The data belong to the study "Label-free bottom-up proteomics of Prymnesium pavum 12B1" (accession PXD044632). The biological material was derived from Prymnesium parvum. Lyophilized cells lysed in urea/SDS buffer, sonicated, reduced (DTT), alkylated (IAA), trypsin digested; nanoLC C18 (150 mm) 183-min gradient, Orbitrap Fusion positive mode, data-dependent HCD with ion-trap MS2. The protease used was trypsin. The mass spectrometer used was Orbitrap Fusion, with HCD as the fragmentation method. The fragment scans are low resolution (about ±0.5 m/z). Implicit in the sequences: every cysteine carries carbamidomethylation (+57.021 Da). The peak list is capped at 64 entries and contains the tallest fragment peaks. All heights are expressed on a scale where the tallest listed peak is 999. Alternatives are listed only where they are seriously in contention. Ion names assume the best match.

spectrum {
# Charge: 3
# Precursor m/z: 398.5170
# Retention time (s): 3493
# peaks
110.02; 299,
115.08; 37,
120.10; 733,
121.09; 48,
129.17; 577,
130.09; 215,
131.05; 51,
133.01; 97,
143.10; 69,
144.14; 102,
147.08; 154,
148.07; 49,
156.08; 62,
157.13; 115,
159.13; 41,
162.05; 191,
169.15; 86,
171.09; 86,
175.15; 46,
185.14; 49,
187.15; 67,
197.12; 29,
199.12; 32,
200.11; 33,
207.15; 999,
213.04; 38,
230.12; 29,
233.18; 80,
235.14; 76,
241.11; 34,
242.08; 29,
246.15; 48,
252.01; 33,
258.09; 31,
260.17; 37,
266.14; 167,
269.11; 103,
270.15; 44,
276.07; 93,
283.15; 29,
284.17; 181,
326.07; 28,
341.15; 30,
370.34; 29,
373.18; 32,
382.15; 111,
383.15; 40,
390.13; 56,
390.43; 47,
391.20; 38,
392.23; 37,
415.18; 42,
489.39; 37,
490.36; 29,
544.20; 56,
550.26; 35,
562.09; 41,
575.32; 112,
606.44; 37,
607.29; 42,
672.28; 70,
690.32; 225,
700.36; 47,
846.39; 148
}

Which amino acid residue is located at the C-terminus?
The residue is lysine (K).

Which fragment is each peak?
147.08 y1 +K
284.17 y2 +H
575.32 y4 +CM
690.32 y5 +D
846.39 y7 +GV
235.14 b2 +SF
129.17 y1-H2O
266.14 y2-H2O
207.15 a2
110.02 H immonium
120.10 F immonium

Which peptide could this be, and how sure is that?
{"SFLGVDCMHK": 0.99}

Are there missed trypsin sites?
Missed cleavages: none.